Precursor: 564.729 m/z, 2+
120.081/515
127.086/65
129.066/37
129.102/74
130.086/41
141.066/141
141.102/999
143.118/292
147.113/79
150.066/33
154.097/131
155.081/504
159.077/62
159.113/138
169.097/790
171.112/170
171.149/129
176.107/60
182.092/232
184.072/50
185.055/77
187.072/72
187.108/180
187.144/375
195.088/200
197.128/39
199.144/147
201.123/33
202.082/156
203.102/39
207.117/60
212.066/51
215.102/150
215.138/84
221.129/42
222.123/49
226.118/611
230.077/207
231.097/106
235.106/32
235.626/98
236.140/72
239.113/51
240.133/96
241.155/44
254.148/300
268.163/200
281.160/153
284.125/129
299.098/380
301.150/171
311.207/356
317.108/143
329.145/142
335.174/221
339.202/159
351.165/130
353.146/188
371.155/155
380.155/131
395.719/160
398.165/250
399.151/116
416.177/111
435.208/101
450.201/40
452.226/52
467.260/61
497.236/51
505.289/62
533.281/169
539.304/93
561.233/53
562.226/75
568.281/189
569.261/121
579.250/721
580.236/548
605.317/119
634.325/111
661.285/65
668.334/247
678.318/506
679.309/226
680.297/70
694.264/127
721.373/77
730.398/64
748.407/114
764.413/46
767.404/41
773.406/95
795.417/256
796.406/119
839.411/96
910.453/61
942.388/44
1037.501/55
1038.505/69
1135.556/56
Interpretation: ADFTDEDGMK (90%)
Formula: C46H69N11O20S; Calculated monoisotopic mass: 1127.4441 Da; Matched intensity: 15%; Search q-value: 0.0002; Protein: ABC transporter family protein (BG04_4584, A0A0B6AFS4); Organism: Priestia megaterium; Measured neutral mass: 1127.443 Da; Residues the ladder does not order: A1-D2, G8-M9
Ions assigned: y5+ 579.25; imm. F 120.08; y7++ 398.17; y3+ 335.17; y6+ 694.26; y1+ 147.11; y5-NH3+ 562.23; y1-H2O+ 129.10; b2+ 187.07; a2+ 159.08; y5-H2O+ 561.23; y8+ 942.39; y1-NH3+ 130.09; y4+ 450.20

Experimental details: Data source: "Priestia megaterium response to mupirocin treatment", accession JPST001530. The sample under study is from Priestia megaterium NBRC 15308 = ATCC 14581. Conditions of this sample: strain: NBRC 15308 (ATCC 14581). Digestion: trypsin. Spectra from Q Exactive.